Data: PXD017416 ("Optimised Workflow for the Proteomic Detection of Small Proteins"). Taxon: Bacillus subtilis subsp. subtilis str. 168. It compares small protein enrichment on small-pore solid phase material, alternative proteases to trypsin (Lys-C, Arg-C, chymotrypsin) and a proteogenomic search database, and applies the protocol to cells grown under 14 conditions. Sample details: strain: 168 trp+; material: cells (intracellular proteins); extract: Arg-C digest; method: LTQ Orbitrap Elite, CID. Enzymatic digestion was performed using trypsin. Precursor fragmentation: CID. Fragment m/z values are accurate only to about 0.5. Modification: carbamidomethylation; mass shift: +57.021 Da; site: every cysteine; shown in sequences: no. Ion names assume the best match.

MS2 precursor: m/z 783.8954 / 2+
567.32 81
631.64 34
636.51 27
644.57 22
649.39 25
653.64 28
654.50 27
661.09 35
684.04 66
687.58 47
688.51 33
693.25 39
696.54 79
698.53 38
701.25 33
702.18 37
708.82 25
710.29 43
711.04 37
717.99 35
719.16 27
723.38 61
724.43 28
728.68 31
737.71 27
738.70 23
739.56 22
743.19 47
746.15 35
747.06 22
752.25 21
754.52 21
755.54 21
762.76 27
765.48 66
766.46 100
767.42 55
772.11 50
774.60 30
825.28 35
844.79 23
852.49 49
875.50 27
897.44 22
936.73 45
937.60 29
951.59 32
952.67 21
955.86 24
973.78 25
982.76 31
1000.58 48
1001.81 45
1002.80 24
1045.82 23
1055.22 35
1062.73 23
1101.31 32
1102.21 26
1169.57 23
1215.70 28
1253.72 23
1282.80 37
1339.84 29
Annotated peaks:
* 567.32 = y5
* 723.38 = y7
* 852.49 = y8
* 951.59 = y9
* 1253.72 = y12
* 684.04 = y13 2+
* 1000.58 = b10
* 1215.70 = b12
* 649.39 = y6-NH3
* 724.43 = y7 13C
* 952.67 = y9 13C
Top candidate: SLLGNMVEGVSKGFE
Estimated probability: 99%
Mods: none
Molecular formula: C68H111N17O23S
Theoretical neutral mass: 1565.7759 Da
Precursor mass error: +0.2 ppm
Cleavages seen: 7 of 14
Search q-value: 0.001
Neutral mass: 1565.776 Da
Specificity: one end was not made by the enzyme